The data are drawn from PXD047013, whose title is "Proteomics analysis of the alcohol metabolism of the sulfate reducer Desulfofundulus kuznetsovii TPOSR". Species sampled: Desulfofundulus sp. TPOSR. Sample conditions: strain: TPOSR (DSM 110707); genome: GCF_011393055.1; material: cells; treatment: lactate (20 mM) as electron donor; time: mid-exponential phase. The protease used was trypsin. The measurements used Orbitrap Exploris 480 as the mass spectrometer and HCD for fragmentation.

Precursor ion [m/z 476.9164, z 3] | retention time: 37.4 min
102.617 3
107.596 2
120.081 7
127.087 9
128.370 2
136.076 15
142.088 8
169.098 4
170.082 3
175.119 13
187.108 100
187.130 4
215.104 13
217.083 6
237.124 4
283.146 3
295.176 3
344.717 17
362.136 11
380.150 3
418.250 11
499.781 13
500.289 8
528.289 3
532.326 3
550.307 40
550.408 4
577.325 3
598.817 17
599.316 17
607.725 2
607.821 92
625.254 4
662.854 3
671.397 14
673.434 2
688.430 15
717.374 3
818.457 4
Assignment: DVDTYFPLFRR
Confidence in the match: confident, 99%
Alternatives: nothing close
PTMs: none
Formula: C67H97N17O18
Theoretical neutral mass: 1427.7197 Da
Error: +5.3 ppm
Explained intensity: 84%
Bond coverage: 6 of 10
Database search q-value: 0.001
Protein: DNA helicase/exodeoxyribonuclease V, subunit B (SAMN02745219_01957, A0A1M6HA41)
Marked peaks:
120.081 → imm. F
136.076 → imm. Y
175.119 → y1
187.108 → a2
215.104 → b2
217.083 → int DT
344.717 → y5^2
362.136 → int DTY-H2O
380.150 → int DTY
418.250 → y6^2
499.781 → y7^2
550.307 → y8^2
598.817 → y9-H2O^2
599.316 → y9-NH3^2
607.821 → y9^2
671.397 → y5-NH3
688.430 → y5
818.457 → y6-NH3